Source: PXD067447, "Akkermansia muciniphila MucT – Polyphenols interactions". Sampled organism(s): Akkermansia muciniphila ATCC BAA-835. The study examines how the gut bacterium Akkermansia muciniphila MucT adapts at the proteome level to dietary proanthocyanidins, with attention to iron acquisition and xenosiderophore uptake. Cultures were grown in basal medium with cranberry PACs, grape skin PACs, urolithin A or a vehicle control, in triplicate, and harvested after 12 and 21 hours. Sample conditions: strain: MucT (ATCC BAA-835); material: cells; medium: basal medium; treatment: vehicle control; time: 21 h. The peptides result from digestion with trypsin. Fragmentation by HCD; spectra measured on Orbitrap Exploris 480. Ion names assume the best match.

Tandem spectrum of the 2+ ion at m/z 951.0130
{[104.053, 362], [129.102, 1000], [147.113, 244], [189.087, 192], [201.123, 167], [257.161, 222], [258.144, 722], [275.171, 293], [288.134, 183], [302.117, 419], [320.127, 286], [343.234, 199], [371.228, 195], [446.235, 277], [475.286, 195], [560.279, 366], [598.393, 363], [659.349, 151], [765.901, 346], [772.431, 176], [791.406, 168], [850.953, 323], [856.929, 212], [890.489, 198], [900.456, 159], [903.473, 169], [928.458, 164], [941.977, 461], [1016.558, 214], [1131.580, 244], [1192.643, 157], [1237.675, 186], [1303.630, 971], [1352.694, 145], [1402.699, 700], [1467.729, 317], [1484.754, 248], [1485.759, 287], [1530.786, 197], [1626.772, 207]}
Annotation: 446.235 = y4, 560.279 = y5 +N, 659.349 = y6 +V, 772.431 = y7 +L, 903.473 = y8 +M, 1016.558 = y9 +L, 1131.580 = y10 +D, 1303.630 = y12 +GD, 1402.699 = y13 +V, 1530.786 = y14 +K, 765.901 = y14 2+, 850.953 = y16 2+ +GL, 201.123 = b2 +TV, 258.144 = b3 +G, 371.228 = b4 +L, 598.393 = b6 +KV, 343.234 = a4, 104.053 = imm M
First choice: TVGLKVGDDLMLVNPSSR - confident
PTMs: none | Chemical formula: C81H141N23O27S | Calculated monoisotopic mass: 1900.0088 Da | Explained intensity: 51% | Backbone bonds with an ion: 12 of 17 | Precursor neutral mass: 1900.011 Da | Order not shown by the fragments: T1-V2, G7-D8, P15-R18